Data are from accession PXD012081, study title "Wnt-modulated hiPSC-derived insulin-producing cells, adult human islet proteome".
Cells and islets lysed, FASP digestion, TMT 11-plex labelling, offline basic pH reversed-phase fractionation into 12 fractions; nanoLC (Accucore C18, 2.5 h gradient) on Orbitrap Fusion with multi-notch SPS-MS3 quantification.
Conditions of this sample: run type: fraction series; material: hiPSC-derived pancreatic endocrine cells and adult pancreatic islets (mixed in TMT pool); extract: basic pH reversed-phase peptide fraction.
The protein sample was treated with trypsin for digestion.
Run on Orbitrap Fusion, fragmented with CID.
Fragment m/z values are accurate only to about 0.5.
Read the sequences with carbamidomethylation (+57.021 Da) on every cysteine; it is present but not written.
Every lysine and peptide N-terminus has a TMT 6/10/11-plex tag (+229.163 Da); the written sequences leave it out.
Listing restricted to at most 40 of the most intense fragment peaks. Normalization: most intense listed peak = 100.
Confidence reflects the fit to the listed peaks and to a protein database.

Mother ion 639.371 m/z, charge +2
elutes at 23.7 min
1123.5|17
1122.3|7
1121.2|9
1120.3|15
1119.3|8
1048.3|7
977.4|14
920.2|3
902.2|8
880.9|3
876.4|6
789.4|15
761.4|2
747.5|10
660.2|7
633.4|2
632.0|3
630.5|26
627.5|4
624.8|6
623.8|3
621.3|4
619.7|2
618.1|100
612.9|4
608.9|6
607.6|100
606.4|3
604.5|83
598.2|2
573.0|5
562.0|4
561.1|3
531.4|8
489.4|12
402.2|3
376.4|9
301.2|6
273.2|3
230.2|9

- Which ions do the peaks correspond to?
  376.4: y1, 489.4: y2, 618.1: y3, 747.5: y4, 977.4: y6, 301.2: b1, 531.4: b3, 660.2: b4, 789.4: b5, 902.2: b6, 273.2: a1, 402.2: a2, 761.4: a5, 630.5: parent-H2O++

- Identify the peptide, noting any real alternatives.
  AETEEIK (0.85); AETEELK (0.10)

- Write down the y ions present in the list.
  y1, y2, y3, y4 and y6.

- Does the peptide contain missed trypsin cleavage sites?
  Zero missed sites.

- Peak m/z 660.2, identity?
  The ion b4 gives the peak at m/z 660.2; it corresponds to the first 4 residues (AETE), charge 1+.

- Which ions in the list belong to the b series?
  b1, b3, b4, b5 and b6.